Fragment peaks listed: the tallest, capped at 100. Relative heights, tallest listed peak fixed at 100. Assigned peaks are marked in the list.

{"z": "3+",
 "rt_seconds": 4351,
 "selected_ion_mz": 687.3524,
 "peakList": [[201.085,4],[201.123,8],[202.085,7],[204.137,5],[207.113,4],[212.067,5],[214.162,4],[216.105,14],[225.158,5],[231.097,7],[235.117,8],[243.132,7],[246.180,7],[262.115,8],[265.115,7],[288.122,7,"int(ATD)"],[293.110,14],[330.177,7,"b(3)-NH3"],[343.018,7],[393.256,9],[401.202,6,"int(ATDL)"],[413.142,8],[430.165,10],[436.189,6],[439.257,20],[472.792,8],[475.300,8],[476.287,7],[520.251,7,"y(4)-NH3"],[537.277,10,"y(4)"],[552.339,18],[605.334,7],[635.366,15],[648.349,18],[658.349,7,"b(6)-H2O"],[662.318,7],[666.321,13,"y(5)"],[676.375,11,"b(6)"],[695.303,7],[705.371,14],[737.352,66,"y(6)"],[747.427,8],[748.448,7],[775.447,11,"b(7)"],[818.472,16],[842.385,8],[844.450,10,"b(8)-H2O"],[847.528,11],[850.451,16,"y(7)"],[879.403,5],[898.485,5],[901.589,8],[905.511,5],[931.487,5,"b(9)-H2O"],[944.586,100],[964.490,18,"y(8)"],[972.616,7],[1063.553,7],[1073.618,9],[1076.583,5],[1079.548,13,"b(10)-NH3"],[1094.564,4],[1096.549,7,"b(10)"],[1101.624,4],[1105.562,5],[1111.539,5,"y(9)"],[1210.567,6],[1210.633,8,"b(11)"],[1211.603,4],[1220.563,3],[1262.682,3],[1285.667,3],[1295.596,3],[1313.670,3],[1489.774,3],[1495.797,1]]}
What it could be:
  KFATDLVSSFNIAEQSFR 90%
Modified residues: none
Chemical formula: C93H142N24O29
Calculated monoisotopic mass: 2059.0375 Da
Intensity explained: 30%
Measured neutral mass: 2059.035 Da

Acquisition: Origin (species): Oncorhynchus mykiss. Experimental condition: material: posterior intestinal mucosa; treatment: mock exposure (sterile tryptic soya broth); time: 3 days post exposure; extract: FASP tryptic digest. The protein sample was treated with trypsin for digestion. Instrument for these spectra: TripleTOF 5600.